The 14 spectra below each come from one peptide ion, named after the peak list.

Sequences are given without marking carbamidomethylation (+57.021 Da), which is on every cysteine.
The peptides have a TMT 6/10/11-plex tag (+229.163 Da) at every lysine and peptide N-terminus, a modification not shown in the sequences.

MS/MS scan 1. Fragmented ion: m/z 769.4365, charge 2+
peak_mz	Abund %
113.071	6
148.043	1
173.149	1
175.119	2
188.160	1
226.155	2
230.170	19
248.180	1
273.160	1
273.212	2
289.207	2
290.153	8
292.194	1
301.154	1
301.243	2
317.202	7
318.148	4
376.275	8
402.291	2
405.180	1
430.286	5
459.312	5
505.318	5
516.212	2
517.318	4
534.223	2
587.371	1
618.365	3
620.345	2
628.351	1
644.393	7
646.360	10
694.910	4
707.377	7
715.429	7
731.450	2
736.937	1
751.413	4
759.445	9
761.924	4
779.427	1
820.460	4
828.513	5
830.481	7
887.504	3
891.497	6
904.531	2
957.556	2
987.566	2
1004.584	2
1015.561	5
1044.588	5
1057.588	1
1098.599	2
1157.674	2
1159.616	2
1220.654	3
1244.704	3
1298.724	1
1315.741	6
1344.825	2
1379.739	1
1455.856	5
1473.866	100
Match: SLSELAGQM[+15.9949]K (0.99)
Assigned peaks: 230.170 -> whole tag | 289.207 -> a1+ | 317.202 -> b1+ | 376.275 -> y1+ | 402.291 -> a2+ | 430.286 -> b2+ | 459.312 -> y2-CH4SO+ | 517.318 -> b3+ | 587.371 -> y3-CH4SO+ | 618.365 -> a4+ | 628.351 -> b4-H2O+ | 644.393 -> y4-CH4SO+ | 646.360 -> b4+ | 715.429 -> y5-CH4SO+ | 731.450 -> a5+ | 759.445 -> b5+ | 779.427 -> y5+ | 828.513 -> y6-CH4SO+ | 830.481 -> b6+ | 887.504 -> b7+ | 957.556 -> y7-CH4SO+ | 987.566 -> a8+ | 1015.561 -> b8+ | 1044.588 -> y8-CH4SO+ | 1098.599 -> b9-CH4SO+ | 1157.674 -> y9-CH4SO+

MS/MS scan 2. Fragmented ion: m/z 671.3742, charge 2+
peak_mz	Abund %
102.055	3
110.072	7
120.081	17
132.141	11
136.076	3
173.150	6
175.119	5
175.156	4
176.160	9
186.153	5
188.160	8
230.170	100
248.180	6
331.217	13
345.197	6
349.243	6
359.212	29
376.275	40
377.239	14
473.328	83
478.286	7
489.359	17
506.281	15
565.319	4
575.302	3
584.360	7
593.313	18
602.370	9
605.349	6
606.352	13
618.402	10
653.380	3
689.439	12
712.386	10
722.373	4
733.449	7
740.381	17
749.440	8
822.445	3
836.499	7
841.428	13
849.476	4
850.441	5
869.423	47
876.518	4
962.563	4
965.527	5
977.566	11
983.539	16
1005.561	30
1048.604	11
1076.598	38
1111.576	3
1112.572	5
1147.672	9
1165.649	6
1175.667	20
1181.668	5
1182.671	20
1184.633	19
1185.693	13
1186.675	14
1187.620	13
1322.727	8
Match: EFSFEPK (0.99)
Assigned peaks: 102.055 -> Imm-E | 120.081 -> Imm-F | 230.170 -> whole tag | 331.217 -> a1+ | 359.212 -> b1+ | 376.275 -> y1+ | 473.328 -> y2+ | 478.286 -> a2+ | 506.281 -> b2+ | 565.319 -> a3+ | 575.302 -> b3-H2O+ | 584.360 -> y3-H2O+ | 593.313 -> b3+ | 602.370 -> y3+ | 712.386 -> a4+ | 722.373 -> b4-H2O+ | 740.381 -> b4+ | 749.440 -> y4+ | 841.428 -> a5+ | 869.423 -> b5+ | 965.527 -> y6-H2O+ | 983.539 -> y6+

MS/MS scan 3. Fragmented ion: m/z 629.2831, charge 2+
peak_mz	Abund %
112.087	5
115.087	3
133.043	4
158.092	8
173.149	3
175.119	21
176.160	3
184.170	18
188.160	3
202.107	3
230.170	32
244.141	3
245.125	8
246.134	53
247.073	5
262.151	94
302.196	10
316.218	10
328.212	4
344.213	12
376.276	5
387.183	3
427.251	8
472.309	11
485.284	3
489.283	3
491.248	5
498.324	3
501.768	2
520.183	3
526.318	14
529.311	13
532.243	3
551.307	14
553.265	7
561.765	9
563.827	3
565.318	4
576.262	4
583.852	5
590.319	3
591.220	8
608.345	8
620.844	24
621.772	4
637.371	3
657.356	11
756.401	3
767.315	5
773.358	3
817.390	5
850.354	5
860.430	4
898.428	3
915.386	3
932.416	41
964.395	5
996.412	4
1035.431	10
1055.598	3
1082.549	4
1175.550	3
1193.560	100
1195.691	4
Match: NM[+15.9949]VMCDSR (0.99)
Assigned peaks: 112.087 -> Imm-R-NH3 | 133.043 -> Imm-C(cam) | 158.092 -> y1-NH3+ | 175.119 -> y1+ | 230.170 -> whole tag | 244.141 -> y2-H2O+ | 245.125 -> y2-NH3+ | 262.151 -> y2+ | 316.218 -> a1+ | 344.213 -> b1+ | 427.251 -> b2-CH4SO+ | 491.248 -> b2+ | 520.183 -> y4-NH3+ | 526.318 -> b3-CH4SO+ | 590.319 -> b3+ | 657.356 -> b4-CH4SO+ | 767.315 -> y6+ | 817.390 -> b5-CH4SO+ | 850.354 -> y7-CH4SO+ | 932.416 -> b6-CH4SO+ | 996.412 -> b6+

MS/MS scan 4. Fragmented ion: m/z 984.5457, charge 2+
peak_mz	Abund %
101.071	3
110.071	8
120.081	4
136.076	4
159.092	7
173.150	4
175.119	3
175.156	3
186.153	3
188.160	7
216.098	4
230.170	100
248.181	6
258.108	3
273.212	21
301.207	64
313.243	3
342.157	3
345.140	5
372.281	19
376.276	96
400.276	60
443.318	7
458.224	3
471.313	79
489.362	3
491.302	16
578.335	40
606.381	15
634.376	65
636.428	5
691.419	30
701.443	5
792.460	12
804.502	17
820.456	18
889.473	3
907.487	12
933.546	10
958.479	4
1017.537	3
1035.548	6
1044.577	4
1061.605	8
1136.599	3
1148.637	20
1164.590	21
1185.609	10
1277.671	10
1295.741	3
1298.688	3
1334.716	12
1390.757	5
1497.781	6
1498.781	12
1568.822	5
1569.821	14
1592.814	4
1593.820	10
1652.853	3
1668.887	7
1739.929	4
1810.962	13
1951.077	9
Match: AVAYWSQEIISDK (0.99)
Assigned peaks: 101.071 -> Imm-Q | 136.076 -> Imm-Y | 159.092 -> Imm-W | 216.098 -> int. SQ | 230.170 -> whole tag | 258.108 -> int. QE | 273.212 -> a1+ | 301.207 -> b1+ | 345.140 -> int. SQE | 372.281 -> a2+ | 376.276 -> y1+ | 400.276 -> b2+ | 443.318 -> a3+ | 458.224 -> int. SQEI | 471.313 -> b3+ | 491.302 -> y2+ | 578.335 -> y3+ | 606.381 -> a4+ | 634.376 -> b4+ | 691.419 -> y4+ | 792.460 -> a5+ | 804.502 -> y5+ | 820.456 -> b5+ | 889.473 -> b6-H2O+ | 907.487 -> b6+ | 933.546 -> y6+ | 1017.537 -> b7-H2O+ | 1035.548 -> b7+ | 1044.577 -> y7-NH3+ | 1061.605 -> y7+ | 1136.599 -> a8+ | 1148.637 -> y8+ | 1164.590 -> b8+ | 1277.671 -> b9+ | 1334.716 -> y9+ | 1390.757 -> b10+ | 1497.781 -> y10+ | 1568.822 -> y11+ | 1592.814 -> b12+

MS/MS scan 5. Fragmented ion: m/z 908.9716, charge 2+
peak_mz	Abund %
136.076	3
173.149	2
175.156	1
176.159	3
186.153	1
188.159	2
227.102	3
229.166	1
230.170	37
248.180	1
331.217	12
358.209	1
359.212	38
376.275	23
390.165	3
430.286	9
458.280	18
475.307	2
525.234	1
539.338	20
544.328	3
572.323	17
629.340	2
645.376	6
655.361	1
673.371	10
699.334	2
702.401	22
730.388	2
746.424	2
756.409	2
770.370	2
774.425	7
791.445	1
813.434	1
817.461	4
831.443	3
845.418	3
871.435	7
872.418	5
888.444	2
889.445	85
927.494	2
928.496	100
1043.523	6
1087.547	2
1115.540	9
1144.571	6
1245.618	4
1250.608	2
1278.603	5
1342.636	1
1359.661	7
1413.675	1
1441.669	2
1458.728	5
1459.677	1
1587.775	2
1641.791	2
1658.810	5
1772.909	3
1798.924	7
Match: EVNTTDPEYYK (0.99)
Assigned peaks: 136.076 -> Imm-Y | 227.102 -> int. PE | 230.170 -> whole tag | 331.217 -> a1+ | 359.212 -> b1+ | 376.275 -> y1+ | 390.165 -> int. PEY | 430.286 -> a2+ | 458.280 -> b2+ | 539.338 -> y2+ | 544.328 -> a3+ | 572.323 -> b3+ | 645.376 -> a4+ | 655.361 -> b4-H2O+ | 673.371 -> b4+ | 702.401 -> y3+ | 746.424 -> a5+ | 756.409 -> b5-H2O+ | 774.425 -> b5+ | 813.434 -> y4-H2O+ | 831.443 -> y4+ | 871.435 -> b6-H2O+ | 872.418 -> b6-NH3+ | 889.445 -> b6+ | 928.496 -> y5+ | 1043.523 -> y6+ | 1087.547 -> a8+ | 1115.540 -> b8+ | 1144.571 -> y7+ | 1245.618 -> y8+ | 1250.608 -> a9+ | 1278.603 -> b9+ | 1342.636 -> y9-NH3+ | 1359.661 -> y9+ | 1413.675 -> a10+ | 1441.669 -> b10+ | 1458.728 -> y10+

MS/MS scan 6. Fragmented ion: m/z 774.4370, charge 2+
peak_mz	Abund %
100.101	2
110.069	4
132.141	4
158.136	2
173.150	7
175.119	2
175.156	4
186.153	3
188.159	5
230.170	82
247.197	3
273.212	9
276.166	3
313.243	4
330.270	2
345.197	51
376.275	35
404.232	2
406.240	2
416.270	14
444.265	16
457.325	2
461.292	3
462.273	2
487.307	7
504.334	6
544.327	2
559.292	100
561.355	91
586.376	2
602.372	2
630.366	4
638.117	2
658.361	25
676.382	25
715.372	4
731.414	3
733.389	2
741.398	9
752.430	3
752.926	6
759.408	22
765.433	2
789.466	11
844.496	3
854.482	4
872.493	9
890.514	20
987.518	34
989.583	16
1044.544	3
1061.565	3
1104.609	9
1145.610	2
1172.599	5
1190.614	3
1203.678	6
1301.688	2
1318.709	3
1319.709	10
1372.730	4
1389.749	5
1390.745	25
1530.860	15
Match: DVDVTIDGQK (0.99)
Assigned peaks: 230.170 -> whole tag | 345.197 -> b1+ | 376.275 -> y1+ | 416.270 -> a2+ | 444.265 -> b2+ | 487.307 -> y2-NH3+ | 504.334 -> y2+ | 544.327 -> y3-NH3+ | 559.292 -> b3+ | 561.355 -> y3+ | 630.366 -> a4+ | 658.361 -> b4+ | 676.382 -> y4+ | 731.414 -> a5+ | 741.398 -> b5-H2O+ | 759.408 -> b5+ | 765.433 -> prec-H2O++ | 789.466 -> y5+ | 844.496 -> a6+ | 854.482 -> b6-H2O+ | 872.493 -> b6+ | 890.514 -> y6+ | 987.518 -> b7+ | 989.583 -> y7+ | 1044.544 -> b8+ | 1104.609 -> y8+ | 1172.599 -> b9+ | 1203.678 -> y9+

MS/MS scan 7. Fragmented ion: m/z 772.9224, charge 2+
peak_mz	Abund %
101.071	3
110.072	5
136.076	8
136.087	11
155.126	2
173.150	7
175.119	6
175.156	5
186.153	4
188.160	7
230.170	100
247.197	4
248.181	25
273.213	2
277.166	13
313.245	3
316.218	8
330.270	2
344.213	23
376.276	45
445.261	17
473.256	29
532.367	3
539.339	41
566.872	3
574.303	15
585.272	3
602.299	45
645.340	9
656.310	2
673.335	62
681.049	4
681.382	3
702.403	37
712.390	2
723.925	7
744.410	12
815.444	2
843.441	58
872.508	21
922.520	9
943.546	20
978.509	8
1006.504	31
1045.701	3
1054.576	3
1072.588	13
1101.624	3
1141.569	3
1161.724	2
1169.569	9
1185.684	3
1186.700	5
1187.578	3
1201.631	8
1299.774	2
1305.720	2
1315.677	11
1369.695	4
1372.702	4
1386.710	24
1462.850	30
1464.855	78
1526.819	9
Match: NEEAVAYYK (0.99)
Assigned peaks: 136.076 -> Imm-Y | 230.170 -> whole tag | 316.218 -> a1+ | 344.213 -> b1+ | 376.276 -> y1+ | 445.261 -> a2+ | 473.256 -> b2+ | 539.339 -> y2+ | 574.303 -> a3+ | 585.272 -> b3-NH3+ | 602.299 -> b3+ | 645.340 -> a4+ | 656.310 -> b4-NH3+ | 673.335 -> b4+ | 702.403 -> y3+ | 815.444 -> a6+ | 843.441 -> b6+ | 872.508 -> y5+ | 943.546 -> y6+ | 978.509 -> a7+ | 1006.504 -> b7+ | 1054.576 -> y7-H2O+ | 1072.588 -> y7+ | 1141.569 -> a8+ | 1169.569 -> b8+ | 1201.631 -> y8+

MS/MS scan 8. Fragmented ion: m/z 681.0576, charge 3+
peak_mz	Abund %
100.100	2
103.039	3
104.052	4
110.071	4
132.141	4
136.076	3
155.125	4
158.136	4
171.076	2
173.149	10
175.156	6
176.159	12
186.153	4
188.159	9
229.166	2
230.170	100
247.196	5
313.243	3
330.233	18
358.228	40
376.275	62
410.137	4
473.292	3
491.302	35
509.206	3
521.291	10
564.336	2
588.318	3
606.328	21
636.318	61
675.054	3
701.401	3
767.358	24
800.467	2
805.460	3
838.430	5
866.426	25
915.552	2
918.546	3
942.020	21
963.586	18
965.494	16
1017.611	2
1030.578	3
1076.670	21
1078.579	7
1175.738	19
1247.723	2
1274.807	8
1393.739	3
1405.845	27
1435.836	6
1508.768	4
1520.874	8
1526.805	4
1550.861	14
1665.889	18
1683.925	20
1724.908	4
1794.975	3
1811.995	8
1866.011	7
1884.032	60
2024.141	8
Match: QYDMVVLKDDK (0.99)
Assigned peaks: 104.052 -> Imm-M | 136.076 -> Imm-Y | 230.170 -> whole tag | 330.233 -> a1+ | 358.228 -> b1+ | 376.275 -> y1+ | 410.137 -> int. YDM | 473.292 -> y2-H2O+ | 491.302 -> y2+ | 509.206 -> int. YDMV | 521.291 -> b2+ | 588.318 -> y3-H2O+ | 606.328 -> y3+ | 636.318 -> b3+ | 675.054 -> prec-H2O+++ | 701.401 -> int. LKDD | 767.358 -> b4+ | 838.430 -> a5+ | 866.426 -> b5+ | 963.586 -> y4+ | 965.494 -> b6+ | 1076.670 -> y5+ | 1078.579 -> b7+ | 1175.738 -> y6+ | 1274.807 -> y7+ | 1405.845 -> y8+ | 1435.836 -> b8+ | 1520.874 -> y9+ | 1550.861 -> b9+ | 1665.889 -> b10+ | 1683.925 -> y10+

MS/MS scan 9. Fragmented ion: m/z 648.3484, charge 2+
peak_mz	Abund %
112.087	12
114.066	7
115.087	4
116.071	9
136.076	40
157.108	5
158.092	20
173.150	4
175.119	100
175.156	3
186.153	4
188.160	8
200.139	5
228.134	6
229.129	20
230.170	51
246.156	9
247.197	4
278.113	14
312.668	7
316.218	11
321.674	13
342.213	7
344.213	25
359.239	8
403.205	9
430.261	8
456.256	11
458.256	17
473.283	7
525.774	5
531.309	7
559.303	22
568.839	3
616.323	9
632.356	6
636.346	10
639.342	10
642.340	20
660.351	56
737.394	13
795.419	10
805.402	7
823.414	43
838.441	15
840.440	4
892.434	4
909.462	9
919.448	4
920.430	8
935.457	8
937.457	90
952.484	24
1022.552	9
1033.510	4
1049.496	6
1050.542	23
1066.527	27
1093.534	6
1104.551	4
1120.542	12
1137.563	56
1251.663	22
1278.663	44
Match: NNTTYNLAR (0.99)
Assigned peaks: 112.087 -> Imm-R-NH3 | 136.076 -> Imm-Y | 157.108 -> y1-H2O+ | 158.092 -> y1-NH3+ | 175.119 -> y1+ | 200.139 -> int. NL-CO | 228.134 -> int. NL | 229.129 -> y2-NH3+ | 230.170 -> whole tag | 246.156 -> y2+ | 278.113 -> int. YN | 316.218 -> a1+ | 342.213 -> y3-NH3+ | 344.213 -> b1+ | 359.239 -> y3+ | 430.261 -> a2+ | 456.256 -> y4-NH3+ | 458.256 -> b2+ | 473.283 -> y4+ | 531.309 -> a3+ | 559.303 -> b3+ | 632.356 -> a4+ | 636.346 -> y5+ | 639.342 -> prec-H2O++ | 642.340 -> b4-H2O+ | 660.351 -> b4+ | 737.394 -> y6+ | 795.419 -> a5+ | 805.402 -> b5-H2O+ | 823.414 -> b5+ | 838.441 -> y7+ | 909.462 -> a6+ | 919.448 -> b6-H2O+ | 920.430 -> b6-NH3+ | 935.457 -> y8-NH3+ | 937.457 -> b6+ | 952.484 -> y8+ | 1022.552 -> a7+ | 1033.510 -> b7-NH3+ | 1050.542 -> b7+ | 1104.551 -> b8-NH3+

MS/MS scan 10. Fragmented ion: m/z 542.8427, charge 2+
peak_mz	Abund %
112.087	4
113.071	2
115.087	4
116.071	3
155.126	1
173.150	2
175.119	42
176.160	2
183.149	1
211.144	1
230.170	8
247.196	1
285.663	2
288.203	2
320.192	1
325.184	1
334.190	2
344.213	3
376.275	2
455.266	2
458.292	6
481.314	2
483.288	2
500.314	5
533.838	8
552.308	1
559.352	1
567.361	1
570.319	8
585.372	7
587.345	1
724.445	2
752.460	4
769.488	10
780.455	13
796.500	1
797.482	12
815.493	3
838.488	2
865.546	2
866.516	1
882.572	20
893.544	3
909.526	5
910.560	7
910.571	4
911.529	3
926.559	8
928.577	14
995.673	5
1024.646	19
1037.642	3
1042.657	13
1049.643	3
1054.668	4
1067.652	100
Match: NRSPLIR (0.99)
Assigned peaks: 112.087 -> Imm-R-NH3 | 175.119 -> y1+ | 230.170 -> whole tag | 288.203 -> y2+ | 334.190 -> b4-NH3++ | 344.213 -> b1+ | 481.314 -> y4-NH3+ | 483.288 -> b2-NH3+ | 500.314 -> b2+ | 533.838 -> prec-H2O++ | 559.352 -> a3+ | 567.361 -> y5-H2O+ | 570.319 -> b3-NH3+ | 585.372 -> y5+ | 587.345 -> b3+ | 724.445 -> y6-NH3+ | 769.488 -> a5+ | 780.455 -> b5-NH3+ | 797.482 -> b5+ | 882.572 -> a6+ | 893.544 -> b6-NH3+ | 910.571 -> b6+

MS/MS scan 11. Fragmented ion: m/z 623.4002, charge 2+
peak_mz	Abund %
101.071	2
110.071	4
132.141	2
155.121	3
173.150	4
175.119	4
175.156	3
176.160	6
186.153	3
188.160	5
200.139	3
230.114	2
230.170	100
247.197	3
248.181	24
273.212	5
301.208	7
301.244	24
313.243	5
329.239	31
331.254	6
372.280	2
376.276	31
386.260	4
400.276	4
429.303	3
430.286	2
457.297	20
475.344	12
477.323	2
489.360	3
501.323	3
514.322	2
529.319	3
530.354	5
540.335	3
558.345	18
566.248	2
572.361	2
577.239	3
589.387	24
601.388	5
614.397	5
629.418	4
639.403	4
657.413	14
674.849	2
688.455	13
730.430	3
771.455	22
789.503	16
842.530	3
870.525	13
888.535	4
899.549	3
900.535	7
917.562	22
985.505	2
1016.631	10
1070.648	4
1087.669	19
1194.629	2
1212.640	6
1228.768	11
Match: VQTVNVK (0.99)
Assigned peaks: 101.071 -> Imm-Q | 230.114 -> int. QT | 230.170 -> whole tag | 301.244 -> a1+ | 329.239 -> b1+ | 376.276 -> y1+ | 429.303 -> a2+ | 457.297 -> b2+ | 475.344 -> y2+ | 530.354 -> a3+ | 540.335 -> b3-H2O+ | 558.345 -> b3+ | 572.361 -> y3-NH3+ | 589.387 -> y3+ | 614.397 -> prec-H2O++ | 629.418 -> a4+ | 639.403 -> b4-H2O+ | 657.413 -> b4+ | 688.455 -> y4+ | 771.455 -> b5+ | 789.503 -> y5+ | 842.530 -> a6+ | 870.525 -> b6+ | 899.549 -> y6-H2O+ | 900.535 -> y6-NH3+ | 917.562 -> y6+

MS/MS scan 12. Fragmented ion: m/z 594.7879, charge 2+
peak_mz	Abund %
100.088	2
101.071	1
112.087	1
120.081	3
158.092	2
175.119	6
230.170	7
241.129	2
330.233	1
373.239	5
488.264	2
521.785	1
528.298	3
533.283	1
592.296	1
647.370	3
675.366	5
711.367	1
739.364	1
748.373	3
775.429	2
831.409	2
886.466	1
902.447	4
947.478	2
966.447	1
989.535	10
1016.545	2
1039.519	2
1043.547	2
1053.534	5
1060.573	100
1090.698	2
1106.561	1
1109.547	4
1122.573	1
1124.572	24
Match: M[+15.9949]NTFQM[+15.9949]R (0.90)
Assigned peaks: 101.071 -> Imm-Q | 112.087 -> Imm-R-NH3 | 120.081 -> Imm-F | 158.092 -> y1-NH3+ | 175.119 -> y1+ | 230.170 -> whole tag | 528.298 -> b3-CH4SO+ | 533.283 -> y4-CH4SO+ | 592.296 -> b3+ | 675.366 -> b4-CH4SO+ | 711.367 -> a4+ | 739.364 -> b4+ | 748.373 -> y6-CH4SO+

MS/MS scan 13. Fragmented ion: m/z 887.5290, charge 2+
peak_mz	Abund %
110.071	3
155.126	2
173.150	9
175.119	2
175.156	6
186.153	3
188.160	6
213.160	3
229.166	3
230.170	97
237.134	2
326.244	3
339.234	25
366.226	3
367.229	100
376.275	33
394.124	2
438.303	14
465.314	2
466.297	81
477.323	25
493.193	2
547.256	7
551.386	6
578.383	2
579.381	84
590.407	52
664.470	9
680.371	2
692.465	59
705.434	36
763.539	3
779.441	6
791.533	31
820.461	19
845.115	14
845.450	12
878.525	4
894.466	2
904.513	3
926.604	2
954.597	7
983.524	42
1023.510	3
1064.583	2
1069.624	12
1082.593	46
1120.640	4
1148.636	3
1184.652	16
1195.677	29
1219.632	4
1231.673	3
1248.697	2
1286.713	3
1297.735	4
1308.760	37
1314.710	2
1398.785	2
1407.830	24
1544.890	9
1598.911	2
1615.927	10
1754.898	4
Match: HVLIVYDDLTK (0.99)
Assigned peaks: 110.071 -> Imm-H | 213.160 -> int. VL | 230.170 -> whole tag | 326.244 -> int. VLI | 339.234 -> a1+ | 367.229 -> b1+ | 376.275 -> y1+ | 394.124 -> int. YDD | 438.303 -> a2+ | 466.297 -> b2+ | 477.323 -> y2+ | 493.193 -> int. VYDD | 551.386 -> a3+ | 579.381 -> b3+ | 590.407 -> y3+ | 664.470 -> a4+ | 692.465 -> b4+ | 705.434 -> y4+ | 763.539 -> a5+ | 791.533 -> b5+ | 820.461 -> y5+ | 878.525 -> prec-H2O++ | 926.604 -> a6+ | 954.597 -> b6+ | 983.524 -> y6+ | 1064.583 -> y7-H2O+ | 1069.624 -> b7+ | 1082.593 -> y7+ | 1184.652 -> b8+ | 1195.677 -> y8+ | 1297.735 -> b9+ | 1308.760 -> y9+ | 1398.785 -> b10+ | 1407.830 -> y10+

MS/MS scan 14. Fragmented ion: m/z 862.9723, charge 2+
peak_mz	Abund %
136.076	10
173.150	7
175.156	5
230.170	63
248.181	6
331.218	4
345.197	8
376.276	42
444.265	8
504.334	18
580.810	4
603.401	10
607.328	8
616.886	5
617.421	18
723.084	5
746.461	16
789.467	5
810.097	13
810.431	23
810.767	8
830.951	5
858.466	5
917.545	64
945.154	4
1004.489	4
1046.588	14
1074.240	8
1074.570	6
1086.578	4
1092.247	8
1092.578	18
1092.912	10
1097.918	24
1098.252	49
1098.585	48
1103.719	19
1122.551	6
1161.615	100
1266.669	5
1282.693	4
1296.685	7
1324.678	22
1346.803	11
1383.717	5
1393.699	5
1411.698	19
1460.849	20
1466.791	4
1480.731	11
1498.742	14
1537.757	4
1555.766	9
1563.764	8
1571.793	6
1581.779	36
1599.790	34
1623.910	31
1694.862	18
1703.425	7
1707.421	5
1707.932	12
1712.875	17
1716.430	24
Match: DVYVTEADLNK (0.90)
Assigned peaks: 136.076 -> Imm-Y | 230.170 -> whole tag | 345.197 -> b1+ | 376.276 -> y1+ | 444.265 -> b2+ | 603.401 -> y3+ | 607.328 -> b3+ | 789.467 -> y5+ | 1122.551 -> b8+

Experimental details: Sample organism: Staphylococcus aureus. Proteins were subjected to digestion with trypsin. Note that the instrument was Q Exactive.